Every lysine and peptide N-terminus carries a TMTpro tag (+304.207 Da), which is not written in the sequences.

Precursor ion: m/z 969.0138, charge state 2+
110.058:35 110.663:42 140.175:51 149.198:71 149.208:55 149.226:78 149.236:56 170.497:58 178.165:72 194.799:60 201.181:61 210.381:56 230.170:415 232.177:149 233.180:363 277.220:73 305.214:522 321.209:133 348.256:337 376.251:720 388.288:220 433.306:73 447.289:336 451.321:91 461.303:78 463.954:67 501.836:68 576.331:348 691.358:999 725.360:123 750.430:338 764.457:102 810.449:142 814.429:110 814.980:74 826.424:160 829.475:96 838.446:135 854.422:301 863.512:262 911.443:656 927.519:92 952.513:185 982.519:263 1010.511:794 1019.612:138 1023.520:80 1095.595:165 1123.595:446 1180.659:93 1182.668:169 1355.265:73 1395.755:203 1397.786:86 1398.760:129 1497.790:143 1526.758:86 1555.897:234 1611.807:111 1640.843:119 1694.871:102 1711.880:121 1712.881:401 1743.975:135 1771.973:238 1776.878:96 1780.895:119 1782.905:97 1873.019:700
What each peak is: 814.429: y4, 927.519: y5, 376.251: b1, 447.289: b2, 576.331: b3, 691.358: b4, 854.422: b5, 911.443: b6, 1010.511: b7, 1123.595: b8, 1555.897: b9, 1771.973: b11, 750.430: y4-CH4SO, 863.512: y5-CH4SO, 1019.612: y7-CH4SO, 1182.668: y8-CH4SO, 348.256: a1, 826.424: a5, 982.519: a7, 1095.595: a8, 1743.975: a11, 305.214: intact tag
ID: AAEDYGVIKTDM[+15.9949]
P(correct): 0.99
Modified residues: oxidation on M12
Elemental formula: C72[13C]14H139N15[15N]4O28S
Calculated monoisotopic mass: 1936.0109 Da
Bonds covered: 10 of 11
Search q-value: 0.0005
Protein match: Transgelin (Tagln, P37804)
Species: Mus musculus
Observed mass: 1936.013 Da
Residues the ladder does not order: T10-D11

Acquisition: Material from Mus musculus was analysed. Sample conditions: strain: C57BL/6J; genotype: wild type; mixed in run: ages 6, 15, 24 and 30 months. The proteins were cleaved with trypsin. Acquired on Orbitrap Fusion Lumos.